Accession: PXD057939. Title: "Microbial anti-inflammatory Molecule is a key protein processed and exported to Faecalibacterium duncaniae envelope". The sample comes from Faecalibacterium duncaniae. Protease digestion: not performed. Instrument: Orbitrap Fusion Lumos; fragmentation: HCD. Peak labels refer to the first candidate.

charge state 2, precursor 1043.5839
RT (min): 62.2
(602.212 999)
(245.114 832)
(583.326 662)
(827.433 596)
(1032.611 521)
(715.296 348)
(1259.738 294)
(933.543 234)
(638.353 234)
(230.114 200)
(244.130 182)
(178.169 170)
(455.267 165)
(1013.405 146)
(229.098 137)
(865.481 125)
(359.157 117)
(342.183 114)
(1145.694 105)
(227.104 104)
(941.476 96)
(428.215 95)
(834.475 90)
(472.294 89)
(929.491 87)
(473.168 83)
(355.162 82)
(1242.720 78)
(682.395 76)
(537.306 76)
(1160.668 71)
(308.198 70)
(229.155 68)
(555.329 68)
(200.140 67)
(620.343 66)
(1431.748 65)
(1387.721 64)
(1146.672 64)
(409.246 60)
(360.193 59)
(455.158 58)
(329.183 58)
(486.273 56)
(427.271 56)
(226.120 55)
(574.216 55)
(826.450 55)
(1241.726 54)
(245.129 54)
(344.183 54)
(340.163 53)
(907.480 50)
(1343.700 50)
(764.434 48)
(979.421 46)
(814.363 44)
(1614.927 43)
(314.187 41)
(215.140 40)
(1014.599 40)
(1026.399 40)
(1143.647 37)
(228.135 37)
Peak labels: y2+ (245.114), y7+ (827.433), b2+ (228.135), b7+ (764.434), b8+ (865.481), b11+ (1160.668), b12+ (1259.738), y2-H2O+ (227.104), y3-H2O+ (355.162), b11-NH3+ (1143.647), b12-H2O+ (1241.726), b12-NH3+ (1242.720), a2+ (200.140), int(IPP) (308.198), int(PPF) (342.183), int(PPLT) (409.246), int(TQTP) (428.215), int(PPFL) (455.267), int(PFLQ) (486.273), int(PPLTQ) (537.306), int(PPFLQ) (583.326), int(PPLTQT) (638.353)
Sequence: NIPPLTQTPVVVPPFLQPE (90%)
Molecular formula: C99H156N22O27
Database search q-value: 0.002
Species: Bos taurus
Observed mass: 2085.153 Da
Order taken from the database: N1-I2, P3-Q7, P9-V11, P13-Q17, P18-E19